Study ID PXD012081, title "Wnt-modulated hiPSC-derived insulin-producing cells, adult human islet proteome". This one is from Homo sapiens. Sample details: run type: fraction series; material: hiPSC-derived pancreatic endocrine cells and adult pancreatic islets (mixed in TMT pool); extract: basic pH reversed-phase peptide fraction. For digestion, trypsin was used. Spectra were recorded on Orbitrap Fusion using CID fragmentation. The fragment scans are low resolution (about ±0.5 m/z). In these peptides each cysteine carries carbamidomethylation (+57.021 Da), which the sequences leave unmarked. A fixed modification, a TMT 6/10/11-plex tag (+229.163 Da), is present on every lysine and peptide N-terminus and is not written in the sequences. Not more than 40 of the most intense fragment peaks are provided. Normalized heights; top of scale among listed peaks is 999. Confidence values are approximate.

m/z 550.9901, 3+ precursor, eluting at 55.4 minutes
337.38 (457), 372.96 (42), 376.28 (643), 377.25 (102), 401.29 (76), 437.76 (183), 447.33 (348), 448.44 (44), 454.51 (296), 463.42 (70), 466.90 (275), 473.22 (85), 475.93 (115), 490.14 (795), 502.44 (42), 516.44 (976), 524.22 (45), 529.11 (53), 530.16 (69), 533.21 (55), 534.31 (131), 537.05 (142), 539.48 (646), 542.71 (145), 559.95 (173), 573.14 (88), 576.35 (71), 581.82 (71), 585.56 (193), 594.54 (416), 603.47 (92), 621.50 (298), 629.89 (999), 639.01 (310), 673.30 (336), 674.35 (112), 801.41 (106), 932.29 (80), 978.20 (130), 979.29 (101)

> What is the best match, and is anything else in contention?
1. HGLPSADAPSLK | probable, 95%

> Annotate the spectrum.
y1: 376.28
y3: 576.35
y4: 673.30
y4^2: 337.38
b3: 537.05
b7^2: 454.51
b8: 978.20
b8^2: 490.14
b10^2: 581.82
b9-H2O^2: 529.11
y1 iso1: 377.25
y4 iso1: 674.35
b8 iso1: 979.29

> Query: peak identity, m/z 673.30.
The signal at m/z 673.30 corresponds to y4, namely the last 4 residues (PSLK), charge 1+.

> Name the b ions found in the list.
b3, b7, b8 and b10.

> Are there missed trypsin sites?
None present.

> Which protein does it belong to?
Solute carrier family 12 member 4 (SLC12A4, Q9UP95), residues 394 to 405.